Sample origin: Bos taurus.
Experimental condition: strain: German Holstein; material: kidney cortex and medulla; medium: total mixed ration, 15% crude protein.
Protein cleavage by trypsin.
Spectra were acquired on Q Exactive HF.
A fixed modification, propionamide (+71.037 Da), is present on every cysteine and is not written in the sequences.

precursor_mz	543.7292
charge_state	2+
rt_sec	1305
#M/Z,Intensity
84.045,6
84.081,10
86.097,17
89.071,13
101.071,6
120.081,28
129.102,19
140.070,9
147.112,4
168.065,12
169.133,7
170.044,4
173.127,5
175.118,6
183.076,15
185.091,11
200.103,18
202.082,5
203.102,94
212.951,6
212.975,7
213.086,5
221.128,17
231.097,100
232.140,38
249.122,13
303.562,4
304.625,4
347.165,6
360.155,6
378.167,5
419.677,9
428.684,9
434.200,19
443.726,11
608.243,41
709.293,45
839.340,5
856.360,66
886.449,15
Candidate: TEFTCSN(deam)GR (confidence 99%)
Formula: C43H67N13O18S
Source protein: Low-density lipoprotein receptor-related protein 2 (LRP2, F1N6H1)
Residues: 2778-2786
Order not fixed by the main ion series: T1-E2
Matched peaks:
ion	m/z
b2	231.10
a2	203.10
y7	856.36
y6	709.29
y5	608.24
y2	232.14
F immonium	120.08
y4	434.20
internal-FT-CO	221.13
internal-FT	249.12
y7 2+	428.68
y7-H2O 2+	419.68
E-H2O immonium	84.05
b3-H2O	360.16
y3	347.17
y1	175.12
y7-NH3	839.34
b3	378.17
b2-H2O	213.09
y5 2+	304.63